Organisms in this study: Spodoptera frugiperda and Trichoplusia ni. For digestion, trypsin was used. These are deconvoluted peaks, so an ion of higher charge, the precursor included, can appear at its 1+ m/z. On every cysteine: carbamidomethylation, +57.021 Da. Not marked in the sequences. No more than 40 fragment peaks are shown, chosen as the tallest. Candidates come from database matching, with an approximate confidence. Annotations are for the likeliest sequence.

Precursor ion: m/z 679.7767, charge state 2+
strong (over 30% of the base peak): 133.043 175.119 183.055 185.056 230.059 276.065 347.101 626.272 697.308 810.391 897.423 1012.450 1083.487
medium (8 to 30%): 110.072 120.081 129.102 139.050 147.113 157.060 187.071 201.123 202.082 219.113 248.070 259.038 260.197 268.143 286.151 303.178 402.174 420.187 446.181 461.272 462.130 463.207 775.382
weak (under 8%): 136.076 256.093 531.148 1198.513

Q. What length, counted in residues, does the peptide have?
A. A total of 11 residues.

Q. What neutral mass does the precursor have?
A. That works out to 1357.539 Da: (m/z − 1.00728) × 2.

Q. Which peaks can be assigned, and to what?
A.
- a1, 133.043
- imm Y, 136.076
- y1, 175.119
- int. DA, 187.071
- int. SI, 201.123
- a2, 248.070
- b2, 276.065
- y2-NH3, 286.151
- y2, 303.178
- b3, 347.101
- y3-NH3, 446.181
- b4, 462.130
- y3, 463.207
- b5-H2O, 531.148
- y4, 626.272
- y5, 697.308
- y6, 810.391
- y7, 897.423
- y8, 1012.450
- y9, 1083.487
- y10, 1198.513

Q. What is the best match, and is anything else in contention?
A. CDADSIAYCQR
Assignment confidence: confident, 99%
Other contenders: none